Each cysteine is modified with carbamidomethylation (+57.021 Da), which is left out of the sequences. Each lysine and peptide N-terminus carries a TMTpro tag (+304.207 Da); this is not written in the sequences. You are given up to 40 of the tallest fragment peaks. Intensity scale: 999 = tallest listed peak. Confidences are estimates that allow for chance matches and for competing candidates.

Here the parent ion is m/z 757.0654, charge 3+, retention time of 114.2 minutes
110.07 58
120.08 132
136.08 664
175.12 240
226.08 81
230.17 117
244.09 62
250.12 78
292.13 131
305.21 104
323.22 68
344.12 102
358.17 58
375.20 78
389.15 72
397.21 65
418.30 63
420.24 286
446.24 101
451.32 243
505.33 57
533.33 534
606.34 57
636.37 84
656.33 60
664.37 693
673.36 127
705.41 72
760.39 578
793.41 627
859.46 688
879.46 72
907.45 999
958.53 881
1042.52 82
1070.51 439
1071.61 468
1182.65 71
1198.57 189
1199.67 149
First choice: DLMENYQIVVSNLAAER (prob. 99%)
Modifications: only the fixed ones
Formula: C92[13C]7H162N24[15N]2O32S
Monoisotopic mass: 2268.1745 Da
Bond coverage: 14 of 16
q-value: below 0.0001
Protein: Unconventional myosin-IXb (Myo9b, Q9QY06)
Protein positions: 1523-1539
Measured neutral mass: 2268.174 Da
Order taken from the database: N12-L13, A15-E16
Matched peaks:
mz,ion
175.12,y1
375.20,y3
446.24,y4
673.36,y6
760.39,y7
859.46,y8
958.53,y9
1071.61,y10
1199.67,y11
420.24,b1
533.33,b2
664.37,b3
793.41,b4
907.45,b5
1070.51,b6
1198.57,b7
358.17,y3-NH3
656.33,y6-NH3
1182.65,y11-NH3
505.33,a2
636.37,a3
879.46,a5
1042.52,a6
226.08,int(EN-H2O)
244.09,int(EN)
292.13,int(YQ)
136.08,Imm-Y
305.21,intact tag

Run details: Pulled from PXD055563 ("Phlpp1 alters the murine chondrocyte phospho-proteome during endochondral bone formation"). The analysed material came from Mus musculus. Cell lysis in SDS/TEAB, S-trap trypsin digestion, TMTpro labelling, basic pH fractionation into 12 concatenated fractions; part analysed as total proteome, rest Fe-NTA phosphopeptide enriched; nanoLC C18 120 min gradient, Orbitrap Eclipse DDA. The enzyme used for digestion was trypsin.